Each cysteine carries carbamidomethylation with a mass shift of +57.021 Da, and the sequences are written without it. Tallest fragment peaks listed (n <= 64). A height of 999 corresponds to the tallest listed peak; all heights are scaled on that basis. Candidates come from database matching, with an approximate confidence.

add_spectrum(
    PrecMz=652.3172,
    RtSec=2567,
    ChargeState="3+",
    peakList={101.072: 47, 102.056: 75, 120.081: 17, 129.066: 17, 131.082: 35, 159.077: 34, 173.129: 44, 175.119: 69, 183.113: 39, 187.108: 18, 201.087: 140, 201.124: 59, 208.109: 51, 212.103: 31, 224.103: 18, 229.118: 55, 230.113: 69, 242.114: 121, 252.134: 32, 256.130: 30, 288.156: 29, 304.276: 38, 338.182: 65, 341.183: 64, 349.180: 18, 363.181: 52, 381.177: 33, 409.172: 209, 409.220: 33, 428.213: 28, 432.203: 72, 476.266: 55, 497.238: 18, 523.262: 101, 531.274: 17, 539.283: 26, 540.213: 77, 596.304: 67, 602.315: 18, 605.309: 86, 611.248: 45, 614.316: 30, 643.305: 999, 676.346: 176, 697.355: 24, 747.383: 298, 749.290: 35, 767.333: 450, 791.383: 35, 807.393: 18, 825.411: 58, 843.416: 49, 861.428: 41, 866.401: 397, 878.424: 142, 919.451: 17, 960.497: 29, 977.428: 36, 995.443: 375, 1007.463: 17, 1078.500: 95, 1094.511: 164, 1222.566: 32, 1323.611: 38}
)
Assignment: ASTVSSVTQVEVDENAYR
Conf.: 99%
Modifications: none
Elemental formula: C81H131N23O33
Precursor error: +0.9 ppm
Intensity explained: 41%
Bonds covered: 11 of 17
Peaks accounted for: 175.119 -> y1, 338.182 -> y2, 409.220 -> y3, 523.262 -> y4, 767.333 -> y6, 866.401 -> y7, 995.443 -> y8, 1094.511 -> y9, 1222.566 -> y10, 1323.611 -> y11, 159.077 -> b2, 861.428 -> b9, 960.497 -> b10, 977.428 -> y8-H2O, 242.114 -> b3-H2O, 341.183 -> b4-H2O, 428.213 -> b5-H2O, 614.316 -> b7-H2O, 843.416 -> b9-H2O, 131.082 -> a2, 288.156 -> int STV, 101.072 -> imm(Q), 102.056 -> imm(E)

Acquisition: Organism of origin: Homo sapiens. Sample conditions: strain: U2OS; material: cells; method: Q Exactive HF; fraction: F2. Peptides were generated by digestion with trypsin. Note that fragmentation was by HCD.